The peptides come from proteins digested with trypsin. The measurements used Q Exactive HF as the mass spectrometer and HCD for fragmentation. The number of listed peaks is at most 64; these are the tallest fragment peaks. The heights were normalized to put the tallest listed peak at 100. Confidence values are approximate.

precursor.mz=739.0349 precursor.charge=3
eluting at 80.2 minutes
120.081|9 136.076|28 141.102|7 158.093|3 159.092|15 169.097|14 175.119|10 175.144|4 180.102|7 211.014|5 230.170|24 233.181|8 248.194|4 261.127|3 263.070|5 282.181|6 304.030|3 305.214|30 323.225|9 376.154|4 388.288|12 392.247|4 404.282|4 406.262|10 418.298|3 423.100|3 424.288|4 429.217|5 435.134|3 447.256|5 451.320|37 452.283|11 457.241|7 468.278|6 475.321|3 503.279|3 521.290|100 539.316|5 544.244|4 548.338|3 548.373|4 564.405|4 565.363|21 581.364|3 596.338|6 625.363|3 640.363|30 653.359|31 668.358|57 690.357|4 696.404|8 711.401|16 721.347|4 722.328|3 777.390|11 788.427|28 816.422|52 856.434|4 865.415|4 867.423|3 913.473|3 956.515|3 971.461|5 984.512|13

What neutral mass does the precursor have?
From (m/z − 1.00728) × 3 we get 2214.083 Da.

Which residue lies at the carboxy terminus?
That is lysine (K).

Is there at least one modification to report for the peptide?
Yes. Reportable: a TMTpro tag on the N-terminus, oxidation on M9, carbamidomethylation on C11 and a TMTpro tag on K14.

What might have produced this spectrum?
[TMTpro]-FSGGYPALM[Oxidation]DC[Carbamidomethyl]MNK[TMTpro], probability 0.99

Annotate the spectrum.
120.081	imm. F
136.076	imm. Y
282.181	internal PAL
305.214	whole tag
376.154	internal LM[Oxidation]D
423.100	internal M[Oxidation]DC[Carbamidomethyl]
424.288	a1
429.217	internal PALM[Oxidation]
451.320	y1
452.283	b1
539.316	b2
544.244	internal PALM[Oxidation]D
548.338	y2-NH3
565.363	y2
596.338	b3
625.363	a4
653.359	b4
696.404	y3
788.427	a5
816.422	b5
856.434	y4
913.473	b6
956.515	a7
971.461	y5
984.512	b7

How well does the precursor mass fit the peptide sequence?
Theoretical m/z = 739.0329, thus error = +2.7 ppm.

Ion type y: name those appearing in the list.
y1, y2, y3, y4 and y5.

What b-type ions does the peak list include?
b1, b2, b3, b4, b5, b6 and b7.

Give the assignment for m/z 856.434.
The peak at m/z 856.434 is y4: the last 4 residues (CMNK), charge 1+.